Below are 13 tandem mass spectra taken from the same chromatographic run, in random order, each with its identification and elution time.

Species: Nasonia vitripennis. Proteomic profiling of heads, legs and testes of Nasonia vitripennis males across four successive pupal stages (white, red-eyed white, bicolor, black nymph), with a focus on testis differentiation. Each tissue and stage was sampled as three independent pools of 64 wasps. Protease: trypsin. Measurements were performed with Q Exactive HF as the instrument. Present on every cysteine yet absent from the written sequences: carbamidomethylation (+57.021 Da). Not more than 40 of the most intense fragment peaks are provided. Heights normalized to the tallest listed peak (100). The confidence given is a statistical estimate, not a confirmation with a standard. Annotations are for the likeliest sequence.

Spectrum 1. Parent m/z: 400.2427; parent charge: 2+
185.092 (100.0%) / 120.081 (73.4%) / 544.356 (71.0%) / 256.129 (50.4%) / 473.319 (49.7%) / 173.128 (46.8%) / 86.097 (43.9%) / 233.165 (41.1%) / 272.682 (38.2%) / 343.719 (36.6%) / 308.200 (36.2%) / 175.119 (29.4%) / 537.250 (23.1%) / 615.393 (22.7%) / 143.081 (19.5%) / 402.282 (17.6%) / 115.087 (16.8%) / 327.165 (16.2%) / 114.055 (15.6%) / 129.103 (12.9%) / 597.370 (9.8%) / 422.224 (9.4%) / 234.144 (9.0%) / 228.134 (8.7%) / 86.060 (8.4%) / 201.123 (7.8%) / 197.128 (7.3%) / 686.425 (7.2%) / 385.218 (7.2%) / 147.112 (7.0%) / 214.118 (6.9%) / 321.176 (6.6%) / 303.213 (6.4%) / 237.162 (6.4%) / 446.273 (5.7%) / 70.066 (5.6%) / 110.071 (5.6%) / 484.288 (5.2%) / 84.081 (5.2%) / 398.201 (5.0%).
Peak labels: y1 +R (175.119) | y2 +K (303.213) | y3 +V (402.282) | y4 +A (473.319) | y4^2 (237.162) | y5 +A (544.356) | y5^2 (272.682) | y6 +A (615.393) | y6^2 (308.200) | y7 +A (686.425) | y7^2 (343.719) | b1 +[+42.0106]-A (114.055) | b2 +A (185.092) | b3 +A (256.129) | b4 +A (327.165) | b5 +A (398.201) | a1 (86.060) | a3 (228.134) | AA-CO internal (115.087) | AA internal (143.081) | AAA internal (214.118) | imm K-NH3 (84.081)
Candidate sequences:
1. [+42.0106]-AAAAAVKR: 99%
RT (min): 18.7

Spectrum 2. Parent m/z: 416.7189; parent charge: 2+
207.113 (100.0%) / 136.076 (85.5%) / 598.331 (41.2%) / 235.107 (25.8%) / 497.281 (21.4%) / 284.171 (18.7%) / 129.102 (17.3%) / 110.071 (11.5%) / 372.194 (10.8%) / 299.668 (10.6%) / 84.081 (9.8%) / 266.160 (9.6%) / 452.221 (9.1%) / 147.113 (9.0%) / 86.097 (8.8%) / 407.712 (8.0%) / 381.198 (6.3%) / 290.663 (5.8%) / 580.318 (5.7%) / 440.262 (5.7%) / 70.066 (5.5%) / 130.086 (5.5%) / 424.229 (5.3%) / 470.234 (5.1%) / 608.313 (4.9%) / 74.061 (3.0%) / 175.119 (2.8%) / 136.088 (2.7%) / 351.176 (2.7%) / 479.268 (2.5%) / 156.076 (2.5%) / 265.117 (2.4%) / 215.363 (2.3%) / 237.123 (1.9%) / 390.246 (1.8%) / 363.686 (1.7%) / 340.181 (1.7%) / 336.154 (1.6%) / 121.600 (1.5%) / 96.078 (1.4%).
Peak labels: y1 +K (147.113) | y2 +H (284.171) | y4 +GV (440.262) | y5 +G (497.281) | y6 +T (598.331) | y6^2 (299.668) | y7^2 +Y (381.198) | b2 +AY (235.107) | b3 +T (336.154) | y1-H2O (129.102) | y1-NH3 (130.086) | y2-H2O (266.160) | y6-H2O (580.318) | y6-H2O^2 (290.663) | y7-H2O^2 (372.194) | a2 (207.113) | precursor-H2O^2 (407.712) | YT-CO internal (237.123) | YT internal (265.117) | GGVH internal (351.176) | imm T (74.061) | imm K-NH3 (84.081) | imm H (110.071) | imm Y (136.076)
Candidate sequences:
1. AYTGGVHK: 99%
RT (min): 8.5

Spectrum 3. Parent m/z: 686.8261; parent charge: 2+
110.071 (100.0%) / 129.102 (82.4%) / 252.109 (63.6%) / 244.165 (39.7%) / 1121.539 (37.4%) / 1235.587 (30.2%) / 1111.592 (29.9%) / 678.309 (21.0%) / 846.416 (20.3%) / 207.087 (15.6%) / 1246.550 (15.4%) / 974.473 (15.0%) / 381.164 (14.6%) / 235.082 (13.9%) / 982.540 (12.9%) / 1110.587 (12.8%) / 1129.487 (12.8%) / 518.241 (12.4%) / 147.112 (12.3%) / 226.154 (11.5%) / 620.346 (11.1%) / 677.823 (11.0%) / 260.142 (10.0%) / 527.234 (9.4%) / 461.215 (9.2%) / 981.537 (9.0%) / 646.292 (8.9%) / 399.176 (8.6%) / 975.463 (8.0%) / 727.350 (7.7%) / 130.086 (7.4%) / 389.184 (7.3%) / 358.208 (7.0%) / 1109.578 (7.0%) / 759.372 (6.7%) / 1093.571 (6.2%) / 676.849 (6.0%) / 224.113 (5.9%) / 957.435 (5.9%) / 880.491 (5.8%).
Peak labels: y1 +K (147.112) | y2 +P (244.165) | y3 +N (358.208) | y4 +C (518.241) | y5 +Q (646.292) | y6 +L (759.372) | y7 +S (846.416) | y8 +Q (974.473) | y9 +F (1121.539) | y10 +N (1235.587) | b2 +HN (252.109) | b3 +F (399.176) | b4 +Q (527.234) | b6 +SL (727.350) | b9 +QCN (1129.487) | y1-H2O (129.102) | y1-NH3 (130.086) | y2-H2O (226.154) | y8-NH3 (957.435) | b2-NH3 (235.082) | b3-H2O (381.164) | a2 (224.113) | precursor-H2O^2 (677.823) | precursor-NH3^2 (678.309) | imm H (110.071)
Candidate sequences:
1. HNFQSLQCNPK: 99%
RT (min): 21.2

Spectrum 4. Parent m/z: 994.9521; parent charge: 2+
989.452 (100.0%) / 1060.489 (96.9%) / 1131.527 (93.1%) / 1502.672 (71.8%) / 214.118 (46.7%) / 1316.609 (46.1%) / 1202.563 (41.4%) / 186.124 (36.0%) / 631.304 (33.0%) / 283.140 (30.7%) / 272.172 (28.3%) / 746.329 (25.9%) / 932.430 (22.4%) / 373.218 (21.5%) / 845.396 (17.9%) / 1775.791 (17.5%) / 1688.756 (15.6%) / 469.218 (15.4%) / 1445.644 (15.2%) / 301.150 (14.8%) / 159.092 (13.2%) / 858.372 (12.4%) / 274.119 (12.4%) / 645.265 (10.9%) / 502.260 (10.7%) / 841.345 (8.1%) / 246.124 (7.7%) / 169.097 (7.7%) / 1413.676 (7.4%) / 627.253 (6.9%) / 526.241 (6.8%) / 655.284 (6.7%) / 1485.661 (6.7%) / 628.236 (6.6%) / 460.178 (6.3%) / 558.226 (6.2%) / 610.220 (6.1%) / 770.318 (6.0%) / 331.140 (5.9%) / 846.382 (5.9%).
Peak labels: y2 +PR (272.172) | y3 +T (373.218) | y4 +E (502.260) | y5 +E (631.304) | y6 +D (746.329) | y7 +V (845.396) | y8 +S (932.430) | y9 +G (989.452) | y10 +A (1060.489) | y11 +A (1131.527) | y12 +A (1202.563) | y13 +N (1316.609) | y14 +E (1445.644) | y15 +G (1502.672) | y16 +W (1688.756) | y17 +S (1775.791) | b2 +NV (214.118) | b3 +S (301.150) | b8 (858.372) | b3-H2O (283.140) | b4-H2O (469.218) | b5-H2O (526.241) | b6-H2O (655.284) | b8-NH3 (841.345) | a2 (186.124) | SW-CO internal (246.124) | SW internal (274.119) | SWG internal (331.140) | SWGE internal (460.178) | imm W (159.092)
Candidate sequences:
1. NVSWGENAAAGSVDEETPR: 99%
RT (min): 50.0

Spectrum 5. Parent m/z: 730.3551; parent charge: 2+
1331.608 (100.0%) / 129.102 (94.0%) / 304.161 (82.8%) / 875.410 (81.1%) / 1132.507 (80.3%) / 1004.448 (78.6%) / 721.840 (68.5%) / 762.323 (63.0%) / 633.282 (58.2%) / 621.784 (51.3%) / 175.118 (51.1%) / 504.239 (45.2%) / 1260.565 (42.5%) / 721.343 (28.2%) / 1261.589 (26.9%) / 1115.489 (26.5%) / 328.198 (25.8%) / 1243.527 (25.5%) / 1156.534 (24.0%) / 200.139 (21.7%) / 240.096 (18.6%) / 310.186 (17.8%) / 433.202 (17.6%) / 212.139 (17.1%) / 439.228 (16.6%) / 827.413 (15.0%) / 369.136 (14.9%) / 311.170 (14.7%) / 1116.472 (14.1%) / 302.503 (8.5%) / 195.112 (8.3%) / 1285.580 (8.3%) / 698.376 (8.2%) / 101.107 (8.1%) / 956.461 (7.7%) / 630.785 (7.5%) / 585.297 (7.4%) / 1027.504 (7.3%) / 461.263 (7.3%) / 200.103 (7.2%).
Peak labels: y1 +R (175.118) | y2 +E (304.161) | y3 +E (433.202) | y4 +A (504.239) | y5 +E (633.282) | y6 +E (762.323) | y7 +L (875.410) | y8 +E (1004.448) | y9 +Q (1132.507) | y10 +Q (1260.565) | y10^2 (630.785) | y11 +A (1331.608) | b2 +KA (200.139) | b3 +Q (328.198) | b5 +QE (585.297) | b6 +L (698.376) | b8 +EE (956.461) | b9 +A (1027.504) | b10 +E (1156.534) | b11 +E (1285.580) | y9-NH3 (1115.489) | y10-H2O^2 (621.784) | b3-H2O (310.186) | b3-NH3 (311.170) | b4-NH3 (439.228) | a1 (101.107) | precursor-H2O^2 (721.343) | precursor-NH3^2 (721.840) | AQ internal (200.103)
Candidate sequences:
1. KAQQELEEAEER: 99%
RT (min): 19.5

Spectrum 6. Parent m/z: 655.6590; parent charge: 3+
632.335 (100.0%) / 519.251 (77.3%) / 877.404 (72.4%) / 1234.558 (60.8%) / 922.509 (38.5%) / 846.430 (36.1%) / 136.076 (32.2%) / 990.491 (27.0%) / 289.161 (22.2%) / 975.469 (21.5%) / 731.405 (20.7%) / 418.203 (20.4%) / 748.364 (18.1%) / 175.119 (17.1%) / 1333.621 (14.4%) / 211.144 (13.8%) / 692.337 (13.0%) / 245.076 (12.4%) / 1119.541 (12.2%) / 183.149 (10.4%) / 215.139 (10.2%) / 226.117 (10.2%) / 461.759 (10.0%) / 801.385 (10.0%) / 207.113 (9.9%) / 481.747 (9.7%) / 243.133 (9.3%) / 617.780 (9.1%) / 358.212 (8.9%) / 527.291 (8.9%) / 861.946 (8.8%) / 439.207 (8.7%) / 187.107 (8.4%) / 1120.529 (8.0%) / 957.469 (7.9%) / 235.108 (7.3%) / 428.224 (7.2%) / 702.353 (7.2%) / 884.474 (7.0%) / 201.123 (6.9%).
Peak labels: y1 +R (175.119) | y2 +N (289.161) | y3 +E (418.203) | y4 +T (519.251) | y5 +L (632.335) | y6 +V (731.405) | y7 +D (846.430) | y8 +E (975.469) | b2 +YA (235.108) | b6 (748.364) | b7 +E (877.404) | b7^2 (439.207) | b8 +I (990.491) | b9 +E (1119.541) | b10 +D (1234.558) | b10^2 (617.780) | b11 +V (1333.621) | y8-H2O (957.469) | a2 (207.113) | LT internal (215.139) | EI internal (243.133) | DE internal (245.076) | imm Y (136.076)
Candidate sequences:
1. YAERIDEIEDVLTENR: 99%
RT (min): 72.0

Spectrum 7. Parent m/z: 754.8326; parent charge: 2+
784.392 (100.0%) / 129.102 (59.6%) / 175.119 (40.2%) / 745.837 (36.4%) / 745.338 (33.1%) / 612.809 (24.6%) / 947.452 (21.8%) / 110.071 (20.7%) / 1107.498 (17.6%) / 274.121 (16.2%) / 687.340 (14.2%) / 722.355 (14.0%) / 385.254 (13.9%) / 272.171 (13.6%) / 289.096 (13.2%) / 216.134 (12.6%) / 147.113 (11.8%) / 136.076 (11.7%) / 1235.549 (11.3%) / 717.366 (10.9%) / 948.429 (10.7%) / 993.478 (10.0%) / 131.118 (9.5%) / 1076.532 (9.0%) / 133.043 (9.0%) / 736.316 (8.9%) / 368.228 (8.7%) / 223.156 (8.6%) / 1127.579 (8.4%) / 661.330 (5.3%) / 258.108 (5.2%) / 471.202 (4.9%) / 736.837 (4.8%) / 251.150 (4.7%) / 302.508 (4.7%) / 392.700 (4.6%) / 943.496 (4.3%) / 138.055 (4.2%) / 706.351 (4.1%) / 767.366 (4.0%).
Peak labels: y1 +R (175.119) | y6 (687.340) | y7 +P (784.392) | y7^2 (392.700) | y8 +Y (947.452) | y10 +QC (1235.549) | b2 +LC (274.121) | y7-NH3 (767.366) | QE internal (258.108) | CQ internal (289.096) | imm C(cam) (133.043) | imm Y (136.076)
Candidate sequences:
1. LCQCYPPGTQER: 99%
RT (min): 28.6

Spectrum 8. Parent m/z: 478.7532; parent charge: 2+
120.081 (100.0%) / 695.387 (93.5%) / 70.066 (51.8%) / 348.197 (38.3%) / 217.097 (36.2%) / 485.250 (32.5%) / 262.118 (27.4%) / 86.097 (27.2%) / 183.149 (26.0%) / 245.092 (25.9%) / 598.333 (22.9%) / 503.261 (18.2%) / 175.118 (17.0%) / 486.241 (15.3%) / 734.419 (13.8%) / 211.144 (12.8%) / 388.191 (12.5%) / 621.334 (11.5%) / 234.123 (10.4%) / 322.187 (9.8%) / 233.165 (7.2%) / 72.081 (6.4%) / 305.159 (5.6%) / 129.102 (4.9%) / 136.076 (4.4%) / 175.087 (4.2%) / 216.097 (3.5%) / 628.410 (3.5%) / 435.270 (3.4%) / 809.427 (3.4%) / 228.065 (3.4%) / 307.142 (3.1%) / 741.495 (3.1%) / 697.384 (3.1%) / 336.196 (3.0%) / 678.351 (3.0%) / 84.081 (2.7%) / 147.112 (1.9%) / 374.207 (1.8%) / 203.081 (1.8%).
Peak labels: y1 +R (175.118) | y2 +F (322.187) | y3 +Y (485.250) | y4 +L (598.333) | y5 +P (695.387) | y5^2 (348.197) | y6 +N (809.427) | b2 +FN (262.118) | y2-NH3 (305.159) | b2-NH3 (245.092) | a2 (234.123) | PL-CO internal (183.149) | PL internal (211.144) | PLY internal (374.207) | imm P (70.066) | imm L/I (86.097) | imm F (120.081) | imm Y (136.076)
Candidate sequences:
1. FNPLYFR: 99%
RT (min): 65.6

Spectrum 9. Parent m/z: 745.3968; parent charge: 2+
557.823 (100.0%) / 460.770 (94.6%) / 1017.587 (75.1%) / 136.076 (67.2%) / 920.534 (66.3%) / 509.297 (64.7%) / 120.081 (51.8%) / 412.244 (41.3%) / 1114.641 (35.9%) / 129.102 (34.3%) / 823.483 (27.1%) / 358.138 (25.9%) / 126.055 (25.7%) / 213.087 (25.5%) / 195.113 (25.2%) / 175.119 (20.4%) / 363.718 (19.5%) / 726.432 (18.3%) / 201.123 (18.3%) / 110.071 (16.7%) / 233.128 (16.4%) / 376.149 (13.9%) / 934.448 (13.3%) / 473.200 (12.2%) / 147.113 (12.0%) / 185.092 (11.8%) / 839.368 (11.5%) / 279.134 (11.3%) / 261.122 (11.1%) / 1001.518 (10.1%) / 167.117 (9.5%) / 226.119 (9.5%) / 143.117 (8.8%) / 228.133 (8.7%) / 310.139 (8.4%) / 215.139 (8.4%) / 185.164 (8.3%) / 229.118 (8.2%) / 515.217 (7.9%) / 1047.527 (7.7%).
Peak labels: y1 +R (175.119) | y6 (726.432) | y6^2 (363.718) | y7 +P (823.483) | y7^2 (412.244) | y8 +P (920.534) | y8^2 (460.770) | y9 +P (1017.587) | y9^2 (509.297) | y10 +P (1114.641) | y10^2 (557.823) | b2 +DP (213.087) | b3 +Y (376.149) | b4 +P (473.200) | b3-H2O (358.138) | a2 (185.092) | PP-CO internal (167.117) | PP internal (195.113) | PY-CO internal (233.128) | PY internal (261.122) | imm F (120.081) | imm Y (136.076)
Candidate sequences:
1. DPYPPPPPPPFLR: 99%
RT (min): 75.7

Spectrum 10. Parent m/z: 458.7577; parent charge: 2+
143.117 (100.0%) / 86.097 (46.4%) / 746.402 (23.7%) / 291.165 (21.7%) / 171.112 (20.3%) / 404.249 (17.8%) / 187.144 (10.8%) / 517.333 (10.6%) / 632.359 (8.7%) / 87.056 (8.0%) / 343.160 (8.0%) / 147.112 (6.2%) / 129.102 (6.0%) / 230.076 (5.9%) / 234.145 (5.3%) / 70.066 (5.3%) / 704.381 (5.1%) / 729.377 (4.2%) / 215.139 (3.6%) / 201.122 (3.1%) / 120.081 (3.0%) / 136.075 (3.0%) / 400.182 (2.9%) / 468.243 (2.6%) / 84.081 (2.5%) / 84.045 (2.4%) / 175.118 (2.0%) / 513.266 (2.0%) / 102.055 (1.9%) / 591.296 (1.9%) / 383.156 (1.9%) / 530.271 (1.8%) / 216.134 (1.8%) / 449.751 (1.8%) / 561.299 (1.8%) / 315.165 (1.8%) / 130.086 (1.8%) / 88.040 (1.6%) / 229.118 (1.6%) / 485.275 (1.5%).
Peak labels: y1 +K (147.112) | y2 +S (234.145) | y3 +G (291.165) | y4 +L (404.249) | y5 +I (517.333) | y6 +D (632.359) | y7 +N (746.402) | b2 +GL (171.112) | b4 +ND (400.182) | b5 +I (513.266) | y1-H2O (129.102) | y1-NH3 (130.086) | y2-H2O (216.134) | y7-NH3 (729.377) | b4-NH3 (383.156) | a2 (143.117) | precursor-H2O^2 (449.751) | DI-CO internal (201.122) | DI internal (229.118) | ND internal (230.076) | LND internal (343.160) | imm K-NH3 (84.081) | imm L/I (86.097) | imm N (87.056) | imm D (88.040)
Candidate sequences:
1. GLNDILGSK: 99%
RT (min): 52.7

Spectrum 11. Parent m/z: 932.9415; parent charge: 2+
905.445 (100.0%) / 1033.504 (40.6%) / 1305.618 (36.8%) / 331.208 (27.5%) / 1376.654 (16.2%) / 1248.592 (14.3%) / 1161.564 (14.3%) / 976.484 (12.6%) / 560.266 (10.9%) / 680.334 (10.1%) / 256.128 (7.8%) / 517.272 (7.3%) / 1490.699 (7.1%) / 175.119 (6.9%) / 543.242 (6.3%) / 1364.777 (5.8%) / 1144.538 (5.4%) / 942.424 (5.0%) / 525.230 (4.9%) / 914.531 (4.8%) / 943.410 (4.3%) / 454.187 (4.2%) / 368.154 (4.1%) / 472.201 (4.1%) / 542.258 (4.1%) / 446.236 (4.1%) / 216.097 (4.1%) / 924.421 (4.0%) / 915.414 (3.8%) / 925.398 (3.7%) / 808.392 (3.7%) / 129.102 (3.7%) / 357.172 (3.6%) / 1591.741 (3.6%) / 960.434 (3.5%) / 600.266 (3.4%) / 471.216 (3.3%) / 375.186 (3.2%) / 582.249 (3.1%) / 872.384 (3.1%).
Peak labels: y1 +R (175.119) | y3 +GV (331.208) | y4 +D (446.236) | y5 +A (517.272) | y6 +Y (680.334) | y8 +GA (808.392) | y9 +P (905.445) | y10 +A (976.484) | y11 +G (1033.504) | y12 +Q (1161.564) | y13 +S (1248.592) | y14 +G (1305.618) | y15 +A (1376.654) | y16 +N (1490.699) | y17 +T (1591.741) | b4 (375.186) | b6 +NA (560.266) | b11 (960.434) | y12-NH3 (1144.538) | b3-H2O (256.128) | b4-H2O (357.172) | b5-H2O (471.216) | b5-NH3 (472.201) | b6-H2O (542.258) | b6-NH3 (543.242) | b7-NH3 (600.266) | b11-H2O (942.424) | b11-NH3 (943.410) | precursor-NH3^2 (924.421) | TN internal (216.097)
Candidate sequences:
1. SSVTNAGSQGAPGAYADGVR: 99%
RT (min): 35.1

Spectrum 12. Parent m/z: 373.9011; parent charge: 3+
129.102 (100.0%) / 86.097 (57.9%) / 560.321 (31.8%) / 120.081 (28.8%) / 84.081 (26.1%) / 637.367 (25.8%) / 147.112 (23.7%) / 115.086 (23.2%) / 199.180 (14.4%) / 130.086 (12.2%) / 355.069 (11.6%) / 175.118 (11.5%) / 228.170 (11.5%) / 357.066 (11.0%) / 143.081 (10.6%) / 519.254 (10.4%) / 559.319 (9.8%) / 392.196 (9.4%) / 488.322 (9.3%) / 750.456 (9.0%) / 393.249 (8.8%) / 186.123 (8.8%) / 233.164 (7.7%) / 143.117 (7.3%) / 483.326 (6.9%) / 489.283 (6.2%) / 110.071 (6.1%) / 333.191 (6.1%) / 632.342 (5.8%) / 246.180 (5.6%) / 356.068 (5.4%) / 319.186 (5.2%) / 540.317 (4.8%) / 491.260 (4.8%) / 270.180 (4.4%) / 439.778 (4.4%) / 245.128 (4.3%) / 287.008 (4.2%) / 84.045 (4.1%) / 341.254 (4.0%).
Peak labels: y1 +K (147.112) | y2 +V (246.180) | y3 +F (393.249) | y4 +F (540.317) | y5 +P (637.367) | y5^2 (319.186) | y6 +I (750.456) | y7^2 +K (439.778) | b2 +AA (143.081) | b5 +VKI (483.326) | y1-H2O (129.102) | y1-NH3 (130.086) | y2-H2O (228.170) | b5-H2O^2 (233.164) | a2 (115.086) | PF internal (245.128) | VKI internal (341.254) | PFF internal (392.196) | PFFV internal (491.260) | imm K-NH3 (84.081) | imm L/I (86.097) | imm F (120.081)
Candidate sequences:
1. AAVKIPFFVK: 99%
RT (min): 63.2

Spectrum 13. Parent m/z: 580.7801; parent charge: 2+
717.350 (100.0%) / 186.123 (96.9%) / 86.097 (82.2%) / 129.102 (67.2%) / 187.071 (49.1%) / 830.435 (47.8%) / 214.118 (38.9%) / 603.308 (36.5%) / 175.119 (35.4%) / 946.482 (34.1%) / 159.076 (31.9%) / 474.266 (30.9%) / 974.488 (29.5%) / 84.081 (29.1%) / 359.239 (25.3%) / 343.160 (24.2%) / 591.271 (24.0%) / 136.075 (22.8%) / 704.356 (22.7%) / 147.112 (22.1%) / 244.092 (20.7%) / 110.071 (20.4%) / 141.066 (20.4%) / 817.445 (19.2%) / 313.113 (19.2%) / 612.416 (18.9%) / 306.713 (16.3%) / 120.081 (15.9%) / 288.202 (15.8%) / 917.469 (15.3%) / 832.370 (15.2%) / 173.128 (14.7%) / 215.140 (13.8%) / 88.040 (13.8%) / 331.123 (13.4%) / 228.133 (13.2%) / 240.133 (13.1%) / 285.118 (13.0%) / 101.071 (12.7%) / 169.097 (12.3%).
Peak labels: y1 +R (175.119) | y2 +L (288.202) | y3 +A (359.239) | y4 +D (474.266) | y5 +E (603.308) | y6 +N (717.350) | y7 +L (830.435) | y8 +S (917.469) | y9 +G (974.488) | b2 +AD (187.071) | b3 +G (244.092) | b4 +S (331.123) | b4-H2O (313.113) | a2 (159.076) | LN internal (228.133) | imm L/I (86.097) | imm D (88.040)
Candidate sequences:
1. ADGSLNEDALR: 99%
Probable second peptide in the scan: NVELLSNNEK [z=2] - y1 (147.112) | b2 (214.118) | b3 (343.160) | y5 (591.271) | y6 (704.356) | y7 (817.445) | y8 (946.482)
RT (min): 34.5